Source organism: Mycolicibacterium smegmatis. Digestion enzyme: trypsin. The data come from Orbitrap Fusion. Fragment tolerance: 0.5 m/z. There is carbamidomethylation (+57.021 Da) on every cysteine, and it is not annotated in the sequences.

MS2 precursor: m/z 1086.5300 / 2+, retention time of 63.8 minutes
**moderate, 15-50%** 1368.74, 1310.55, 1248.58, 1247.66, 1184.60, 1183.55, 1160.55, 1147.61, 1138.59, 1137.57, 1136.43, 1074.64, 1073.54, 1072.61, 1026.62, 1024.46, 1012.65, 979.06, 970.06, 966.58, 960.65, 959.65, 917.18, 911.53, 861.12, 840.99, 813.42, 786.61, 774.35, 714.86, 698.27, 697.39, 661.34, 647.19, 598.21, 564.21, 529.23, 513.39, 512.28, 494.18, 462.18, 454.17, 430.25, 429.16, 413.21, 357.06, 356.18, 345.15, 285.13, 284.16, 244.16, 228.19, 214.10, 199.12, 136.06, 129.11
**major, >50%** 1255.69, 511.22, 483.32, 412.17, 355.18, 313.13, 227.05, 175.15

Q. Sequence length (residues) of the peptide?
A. Residues: 21.

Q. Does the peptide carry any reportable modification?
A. Negative.

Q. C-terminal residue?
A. It is arginine (R).

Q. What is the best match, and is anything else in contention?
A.
- TDQTTADALAATTHLAQTADR (almost certain)

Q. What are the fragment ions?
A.
* 1255.69 = y12
* 175.15 = y1
* 1184.60 = y11
* 661.34 = y6
* 1368.74 = y13
* 1012.65 = y9
* 462.18 = y4
* 529.23 = b5-H2O
* 429.16 = b4-NH3
* 199.12 = b2-H2O
* 911.53 = y8
* 345.15 = b3
* 774.35 = y7
* 1160.55 = b12
* 813.42 = y16^2

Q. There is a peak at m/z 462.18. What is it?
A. The ion y4 gives the peak at m/z 462.18; it corresponds to the last 4 residues (TADR), charge 1+.